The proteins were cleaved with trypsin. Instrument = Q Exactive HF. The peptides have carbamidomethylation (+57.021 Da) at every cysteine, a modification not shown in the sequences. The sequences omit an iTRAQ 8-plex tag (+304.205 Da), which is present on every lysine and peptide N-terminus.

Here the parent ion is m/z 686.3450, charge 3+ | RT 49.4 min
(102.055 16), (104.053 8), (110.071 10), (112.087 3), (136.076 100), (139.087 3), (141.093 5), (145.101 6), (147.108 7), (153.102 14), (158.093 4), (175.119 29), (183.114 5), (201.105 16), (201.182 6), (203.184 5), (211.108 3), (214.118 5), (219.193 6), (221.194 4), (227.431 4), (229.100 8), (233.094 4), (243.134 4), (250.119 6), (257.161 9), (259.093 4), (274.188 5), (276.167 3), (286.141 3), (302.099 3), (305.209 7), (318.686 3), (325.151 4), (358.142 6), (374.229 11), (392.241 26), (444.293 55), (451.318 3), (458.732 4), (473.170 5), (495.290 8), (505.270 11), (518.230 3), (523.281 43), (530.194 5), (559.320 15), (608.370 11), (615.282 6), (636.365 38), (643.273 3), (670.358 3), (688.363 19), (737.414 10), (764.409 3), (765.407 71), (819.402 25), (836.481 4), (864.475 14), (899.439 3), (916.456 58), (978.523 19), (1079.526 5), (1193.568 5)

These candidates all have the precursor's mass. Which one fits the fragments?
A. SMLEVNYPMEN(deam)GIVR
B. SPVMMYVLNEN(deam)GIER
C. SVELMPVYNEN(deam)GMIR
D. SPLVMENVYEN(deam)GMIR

Choice A (SMLEVNYPMEN(deam)GIVR).

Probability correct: 0.99
Annotated peaks: 102.055 (immonium E), 104.053 (immonium M), 112.087 (immonium R-NH3), 136.076 (immonium Y), 158.093 (y1-NH3), 175.119 (y1), 201.105 (internal-PM-CO), 214.118 (internal-VN), 229.100 (internal-PM), 243.134 (internal-LE), 257.161 (y2-NH3), 274.188 (y2), 286.141 (internal-N(deam)GI), 302.099 (internal-EN(deam)G), 358.142 (internal-PME), 392.241 (b1), 444.293 (y4), 458.732 (y8++), 473.170 (internal-PMEN(deam)), 495.290 (a2), 505.270 (b2-H2O), 523.281 (b2), 530.194 (internal-PMEN(deam)G), 559.320 (y5), 608.370 (a3), 636.365 (b3), 643.273 (internal-PMEN(deam)GI), 670.358 (y6-H2O), 688.363 (y6), 737.414 (a4), 765.407 (b4), 819.402 (y7), 836.481 (a5), 864.475 (b5), 899.439 (y8-NH3), 916.456 (y8), 978.523 (b6), 1079.526 (y9), 1193.568 (y10)